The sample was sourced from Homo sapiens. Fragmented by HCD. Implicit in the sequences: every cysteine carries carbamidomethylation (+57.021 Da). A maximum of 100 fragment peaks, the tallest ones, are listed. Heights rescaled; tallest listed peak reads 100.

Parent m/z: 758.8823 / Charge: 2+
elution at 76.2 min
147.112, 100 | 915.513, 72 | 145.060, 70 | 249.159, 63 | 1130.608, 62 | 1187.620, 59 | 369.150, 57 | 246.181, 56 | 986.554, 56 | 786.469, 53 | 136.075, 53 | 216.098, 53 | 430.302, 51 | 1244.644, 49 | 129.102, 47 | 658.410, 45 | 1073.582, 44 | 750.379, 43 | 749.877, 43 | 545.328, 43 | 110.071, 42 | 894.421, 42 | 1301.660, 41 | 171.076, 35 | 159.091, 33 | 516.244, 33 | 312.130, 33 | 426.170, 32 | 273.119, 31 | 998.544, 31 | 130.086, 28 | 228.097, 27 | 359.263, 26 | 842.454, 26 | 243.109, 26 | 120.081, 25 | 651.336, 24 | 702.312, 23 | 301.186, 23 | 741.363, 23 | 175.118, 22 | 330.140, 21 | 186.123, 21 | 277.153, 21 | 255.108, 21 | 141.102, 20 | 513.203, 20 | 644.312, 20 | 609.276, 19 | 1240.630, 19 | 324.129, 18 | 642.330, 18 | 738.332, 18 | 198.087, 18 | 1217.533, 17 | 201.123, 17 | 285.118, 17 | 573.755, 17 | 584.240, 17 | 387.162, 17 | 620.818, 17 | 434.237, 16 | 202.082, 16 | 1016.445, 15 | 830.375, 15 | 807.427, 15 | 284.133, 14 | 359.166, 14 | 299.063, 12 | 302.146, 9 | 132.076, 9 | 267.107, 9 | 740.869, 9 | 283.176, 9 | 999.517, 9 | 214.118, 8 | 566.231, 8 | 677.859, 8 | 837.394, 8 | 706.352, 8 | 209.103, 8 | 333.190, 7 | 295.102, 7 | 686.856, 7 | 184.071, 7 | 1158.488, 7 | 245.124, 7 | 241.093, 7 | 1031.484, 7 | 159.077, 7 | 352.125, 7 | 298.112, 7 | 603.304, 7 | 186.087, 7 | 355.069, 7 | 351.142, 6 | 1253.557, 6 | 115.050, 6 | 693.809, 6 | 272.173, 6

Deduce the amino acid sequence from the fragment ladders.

The precursor m/z of 758.8823 at charge 2+ translates to a neutral mass of 1515.750 Da.

y series, read from the C-terminus, starting from water plus a proton (19.018):
y1 147.112: +128.094 = K
y2 246.181: +99.069 = V
y3 359.263: +113.082 = L/I
y4 430.302: +71.039 = A
y5 545.328: +115.026 = D
y6 658.410: +113.082 = L/I
y7 786.469: +128.059 = Q
y8 915.513: +129.044 = E
y9 986.554: +71.041 = A
y10 1073.582: +87.028 = S
y11 1130.608: +57.026 = G
y12 1187.620: +57.012 = G
y13 1244.644: +57.024 = G
y14 1301.660: +57.016 = G
From the end of the y ladder to the whole peptide (MH+): 215.10 = a gap, perhaps N + T, or Q + S

For the b series, read from the N-terminus and start from a proton (1.007):
b2 145.060: +144.053 = a gap, perhaps G + S
b3 216.098: +71.038 = A
b4 273.119: +57.021 = G
b5 330.140: +57.021 = G
b6 387.162: +57.022 = G

Sequence with mass gaps: (144.053 Da)AGGGGSAEQLDALVK. Any L could be I.

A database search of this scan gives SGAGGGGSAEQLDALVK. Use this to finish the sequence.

Gap 144.053 -> SG (144.053)
Whole peptide: calculated 1515.753 Da, measured 1515.750.

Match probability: 0.99
Fragment ions:
115.05	int(GG)
129.10	y1-18
130.09	y1-17
145.06	b2
147.11	y1
159.08	int(SA)
184.07	int(GGS-18)
186.09	int(GAG)
198.09	b3-18
202.08	int(GGS)
216.10	b3
243.11	int(GAGG)
245.12	a4
246.18	y2
255.11	b4-18
273.12	b4
302.15	a5
312.13	b5-18
330.14	b5
359.17	a6
359.26	y3
369.15	b6-18
387.16	b6
426.17	b7-18
430.30	y4
513.20	b8-18
545.33	y5
584.24	b9-18
642.33	y14-18^2
651.34	y14^2
658.41	y6
686.86	y15^2
749.88	precursor-18^2
750.38	precursor-18^2 13C
786.47	y7
915.51	y8
986.55	y9
1073.58	y10
1130.61	y11
1187.62	y12
1244.64	y13
1301.66	y14